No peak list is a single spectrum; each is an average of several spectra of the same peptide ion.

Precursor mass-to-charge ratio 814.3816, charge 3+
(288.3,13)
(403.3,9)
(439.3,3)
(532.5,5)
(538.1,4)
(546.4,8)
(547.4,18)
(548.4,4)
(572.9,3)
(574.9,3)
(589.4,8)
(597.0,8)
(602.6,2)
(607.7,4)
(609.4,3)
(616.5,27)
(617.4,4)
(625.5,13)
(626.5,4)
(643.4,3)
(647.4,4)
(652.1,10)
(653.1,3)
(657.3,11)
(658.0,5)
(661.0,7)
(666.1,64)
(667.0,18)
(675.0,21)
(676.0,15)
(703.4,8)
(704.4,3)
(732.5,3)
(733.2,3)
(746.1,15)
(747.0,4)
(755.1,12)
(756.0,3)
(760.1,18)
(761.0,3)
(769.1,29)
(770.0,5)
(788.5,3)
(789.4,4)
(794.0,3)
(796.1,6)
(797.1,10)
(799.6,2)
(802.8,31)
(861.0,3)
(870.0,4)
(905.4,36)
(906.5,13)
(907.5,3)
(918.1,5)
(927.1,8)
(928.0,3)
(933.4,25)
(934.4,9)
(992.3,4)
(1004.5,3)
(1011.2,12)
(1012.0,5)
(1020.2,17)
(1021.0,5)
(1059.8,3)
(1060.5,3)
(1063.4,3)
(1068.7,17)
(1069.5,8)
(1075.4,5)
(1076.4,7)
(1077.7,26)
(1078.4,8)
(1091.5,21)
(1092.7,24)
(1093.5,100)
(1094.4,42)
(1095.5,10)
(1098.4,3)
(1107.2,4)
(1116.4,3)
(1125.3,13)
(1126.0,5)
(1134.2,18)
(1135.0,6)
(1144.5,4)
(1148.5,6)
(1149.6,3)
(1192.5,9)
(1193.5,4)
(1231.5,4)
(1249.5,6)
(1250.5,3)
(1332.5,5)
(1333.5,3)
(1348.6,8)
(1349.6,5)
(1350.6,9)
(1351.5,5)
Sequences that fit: {"VEVLHNNVWGTVC(cam)DDNWDLR": "firm"}
Modifications: carbamidomethylation on C13; Formula: C106H157N31O34S; Intensity explained: 66%; Residues whose order the peaks leave open: V1-E2, V3-V8
Peak annotations: 288.3 (y2); 403.3 (y3); 589.4 (y4); 703.4 (y5); 933.4 (y7); 1093.5 (y8); 547.4 (y8²⁺); 1192.5 (y9); 647.4 (y10²⁺); 1350.6 (y11); 769.1 (y12²⁺); 1107.2 (y18²⁺); 905.4 (b8); 1091.5 (b9); 546.4 (b9²⁺); 1148.5 (b10); 574.9 (b10²⁺); 1249.5 (b11); 625.5 (b11²⁺); 1348.6 (b12); 675.0 (b12²⁺); 755.1 (b13²⁺); 870.0 (b15²⁺); 927.1 (b16²⁺); 1020.2 (b17²⁺); 1077.7 (b18²⁺); 1134.2 (b19²⁺); 1075.4 (y8-H2O); 789.4 (b7-NH3); 616.5 (b11-H2O²⁺); 666.1 (b12-H2O²⁺); 746.1 (b13-H2O²⁺); 1011.2 (b17-H2O²⁺); 1068.7 (b18-H2O²⁺); 704.4 (y5 M+1); 906.5 (b8 M+1); 934.4 (y7 M+1); 1094.4 (y8 M+1); 1149.6 (b10 M+1); 1193.5 (y9 M+1); 1250.5 (b11 M+1); 1349.6 (b12 M+1); 1351.5 (y11 M+1)

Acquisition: Sample origin: Gallus gallus. Fragmented by CID. Low-resolution MS/MS; allow 0.5 m/z on fragment masses.